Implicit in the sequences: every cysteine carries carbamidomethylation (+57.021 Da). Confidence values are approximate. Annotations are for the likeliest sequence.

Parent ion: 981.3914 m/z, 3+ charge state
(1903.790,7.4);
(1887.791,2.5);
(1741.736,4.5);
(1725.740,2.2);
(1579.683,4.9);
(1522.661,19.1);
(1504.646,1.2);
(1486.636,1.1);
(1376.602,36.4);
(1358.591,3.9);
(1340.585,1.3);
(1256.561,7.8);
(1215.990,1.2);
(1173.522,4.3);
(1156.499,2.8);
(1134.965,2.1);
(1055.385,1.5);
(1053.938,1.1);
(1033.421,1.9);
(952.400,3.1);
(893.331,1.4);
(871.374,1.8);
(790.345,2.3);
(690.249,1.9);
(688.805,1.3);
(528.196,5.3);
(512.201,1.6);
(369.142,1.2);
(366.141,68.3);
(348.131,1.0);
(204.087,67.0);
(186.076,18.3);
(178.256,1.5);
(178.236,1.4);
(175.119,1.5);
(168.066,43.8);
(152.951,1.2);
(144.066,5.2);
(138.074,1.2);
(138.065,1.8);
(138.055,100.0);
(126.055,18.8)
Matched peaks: none
ID: no peptide assigned
Neutral mass: 2941.152 Da

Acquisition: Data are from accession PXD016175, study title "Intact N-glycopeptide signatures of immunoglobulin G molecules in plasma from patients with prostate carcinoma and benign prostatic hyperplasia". Species of origin: Homo sapiens. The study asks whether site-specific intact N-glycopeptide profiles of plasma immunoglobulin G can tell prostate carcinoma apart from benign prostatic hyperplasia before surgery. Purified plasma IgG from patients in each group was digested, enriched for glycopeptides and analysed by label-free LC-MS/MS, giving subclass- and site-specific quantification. Sample details: material: blood plasma, purified IgG; clinical group: prostate carcinoma; extract: HILIC N-glycopeptide enrichment. Protease: trypsin. Measured on Orbitrap Fusion Lumos (HCD).